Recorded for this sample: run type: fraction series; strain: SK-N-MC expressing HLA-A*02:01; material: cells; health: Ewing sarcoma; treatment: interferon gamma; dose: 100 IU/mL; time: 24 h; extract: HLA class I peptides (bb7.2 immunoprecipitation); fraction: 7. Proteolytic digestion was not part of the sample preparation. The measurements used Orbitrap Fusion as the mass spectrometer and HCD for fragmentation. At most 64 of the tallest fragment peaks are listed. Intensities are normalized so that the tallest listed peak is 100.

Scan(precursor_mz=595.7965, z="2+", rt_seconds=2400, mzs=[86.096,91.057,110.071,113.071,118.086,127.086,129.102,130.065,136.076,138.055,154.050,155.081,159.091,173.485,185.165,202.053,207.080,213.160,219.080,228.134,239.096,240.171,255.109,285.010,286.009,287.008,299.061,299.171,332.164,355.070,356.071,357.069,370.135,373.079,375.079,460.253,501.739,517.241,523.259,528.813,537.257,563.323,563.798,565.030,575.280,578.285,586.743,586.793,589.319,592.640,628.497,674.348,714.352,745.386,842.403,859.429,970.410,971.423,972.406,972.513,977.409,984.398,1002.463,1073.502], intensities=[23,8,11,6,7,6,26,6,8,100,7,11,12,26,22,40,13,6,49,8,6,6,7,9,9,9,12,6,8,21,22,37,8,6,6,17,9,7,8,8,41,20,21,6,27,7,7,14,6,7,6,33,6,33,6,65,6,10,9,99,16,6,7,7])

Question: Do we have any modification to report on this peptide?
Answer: Yes: oxidation on M2.

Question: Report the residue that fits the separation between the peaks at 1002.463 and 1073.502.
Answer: Gap 71.039: alanine (A), residue mass 71.037.

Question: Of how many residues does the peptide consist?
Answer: The peptide has 11 residues.

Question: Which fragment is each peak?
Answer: y(1) at 118.086, y(4) at 460.253, y(5) at 575.280, y(6) at 674.348, y(7) at 745.386, y(8) at 859.429, y(9) at 972.513, b(2) at 219.080, b(3) at 332.164, b(5) at 517.241, b(9) at 1002.463, b(9)^2 at 501.739, b(10) at 1073.502, b(10)^2 at 537.257, y(8)-17 at 842.403, b(2)-64 at 155.081, p-64^2 at 563.798, p-18^2 at 586.793, int. LN at 228.134, int. LNA at 299.171, imm(L/I) at 86.096

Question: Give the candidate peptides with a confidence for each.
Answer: AM[Oxidation]LNAVDRDAV (0.99)

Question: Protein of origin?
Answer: Proteasome subunit beta type-3 (PSMB3, P49720), residues 170 to 180.